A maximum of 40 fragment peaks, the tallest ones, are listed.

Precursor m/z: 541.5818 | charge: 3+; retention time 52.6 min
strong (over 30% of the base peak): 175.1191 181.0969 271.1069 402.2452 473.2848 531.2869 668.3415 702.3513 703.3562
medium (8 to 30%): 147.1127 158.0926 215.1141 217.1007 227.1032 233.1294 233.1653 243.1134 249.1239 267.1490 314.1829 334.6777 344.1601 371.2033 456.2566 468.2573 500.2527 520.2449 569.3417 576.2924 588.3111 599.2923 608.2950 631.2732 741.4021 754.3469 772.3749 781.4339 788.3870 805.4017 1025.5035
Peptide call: M[Oxidation]PYTDAM[Oxidation]IHEVQR (confident)
Formula: C68H107N19O23S2 | Monoisotopic mass: 1621.7229 Da | Precursor mass error: +0.4 ppm | Residues whose order the peaks leave open: M1-Y3, T4-D5, A6-M7, V11-Q12
Annotation:
158.0926 y1-NH3
175.1191 y1
181.0969 b2-CH4SO
217.1007 a2
334.6777 y5++
344.1601 b3-CH4SO
402.2452 y3
500.2527 y8++
520.2449 precursor-CH4SO+++
531.2869 y4
576.2924 y10-CH4SO++
599.2923 y10-H2O++
608.2950 y10++
631.2732 b6-CH4SO
668.3415 y5
781.4339 y6
Probably mixed in: AKGNPESSFNDANLR/3 at m/z 540.60, with b4 371.2033, b5 468.2573, y4 473.2848, y5 588.3111, y6 702.3513

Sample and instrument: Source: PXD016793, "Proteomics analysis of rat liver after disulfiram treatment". The biological source of the sample is Rattus norvegicus. Conditions of this sample: strain: Sprague-Dawley; material: liver; treatment: disulfiram; dose: 100 mg/kg body weight; medium: standard diet; time: 12 weeks. The peptides result from digestion with trypsin. The fragmentation method was HCD, and the measurements were made on Q Exactive.